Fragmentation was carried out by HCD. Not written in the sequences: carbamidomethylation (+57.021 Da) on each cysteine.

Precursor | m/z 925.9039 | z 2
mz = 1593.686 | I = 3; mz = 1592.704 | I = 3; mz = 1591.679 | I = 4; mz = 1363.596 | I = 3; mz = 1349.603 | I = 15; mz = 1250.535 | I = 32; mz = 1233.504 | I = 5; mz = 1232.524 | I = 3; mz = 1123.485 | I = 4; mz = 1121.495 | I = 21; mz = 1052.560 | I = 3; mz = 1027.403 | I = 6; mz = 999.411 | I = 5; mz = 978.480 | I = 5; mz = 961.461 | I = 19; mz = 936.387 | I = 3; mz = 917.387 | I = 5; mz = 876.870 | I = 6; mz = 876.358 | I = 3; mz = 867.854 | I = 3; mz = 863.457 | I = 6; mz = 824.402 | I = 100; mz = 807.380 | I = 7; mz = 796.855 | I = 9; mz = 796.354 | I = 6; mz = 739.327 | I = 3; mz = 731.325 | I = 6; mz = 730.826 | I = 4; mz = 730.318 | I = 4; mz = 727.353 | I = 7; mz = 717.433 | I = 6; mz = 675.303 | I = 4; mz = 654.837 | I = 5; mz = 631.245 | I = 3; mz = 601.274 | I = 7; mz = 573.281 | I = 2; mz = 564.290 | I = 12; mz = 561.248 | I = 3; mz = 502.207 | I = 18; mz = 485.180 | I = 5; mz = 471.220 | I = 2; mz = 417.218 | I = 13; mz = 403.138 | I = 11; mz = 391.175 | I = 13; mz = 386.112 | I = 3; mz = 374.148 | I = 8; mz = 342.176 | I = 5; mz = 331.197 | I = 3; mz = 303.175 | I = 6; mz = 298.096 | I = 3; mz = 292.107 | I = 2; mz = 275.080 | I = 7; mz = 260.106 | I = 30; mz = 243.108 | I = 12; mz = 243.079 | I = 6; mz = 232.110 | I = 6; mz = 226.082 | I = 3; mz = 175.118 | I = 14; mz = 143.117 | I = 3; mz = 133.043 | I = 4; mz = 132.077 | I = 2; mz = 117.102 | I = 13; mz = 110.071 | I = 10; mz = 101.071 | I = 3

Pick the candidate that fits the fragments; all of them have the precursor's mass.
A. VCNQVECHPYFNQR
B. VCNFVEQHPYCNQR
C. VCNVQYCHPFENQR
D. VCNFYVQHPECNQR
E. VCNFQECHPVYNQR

A; VCNQVECHPYFNQR. How many b and y ions does each candidate match? 21 for A, 9 for B, 11 for C, 9 for D and 9 for E.

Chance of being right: 99%
Fragment annotation:
mz,ion
101.071,immonium Q
110.071,immonium H
133.043,immonium C(cam)
175.118,y1
232.110,a2
243.108,internal NQ
260.106,b2
275.080,internal CN
298.096,internal CH
303.175,y2
342.176,internal NQV
374.148,b3
403.138,internal CNQ
417.218,y3
471.220,internal NQVE
485.180,b4-NH3
502.207,b4
561.248,y8++
564.290,y4
573.281,a5
601.274,b5
675.303,y10++
727.353,y5
730.318,b6
730.826,y11-NH3++
731.325,y11-NH3++ 13C
739.327,y11++
796.354,y12++
796.855,y12++ 13C
807.380,y6-NH3
824.402,y6
867.854,y13-NH3++
876.358,y13++
917.387,precursor-NH3++
961.461,y7
999.411,a8
1027.403,b8
1121.495,y8
1232.524,y9-H2O
1233.504,y9-NH3
1250.535,y9
1349.603,y10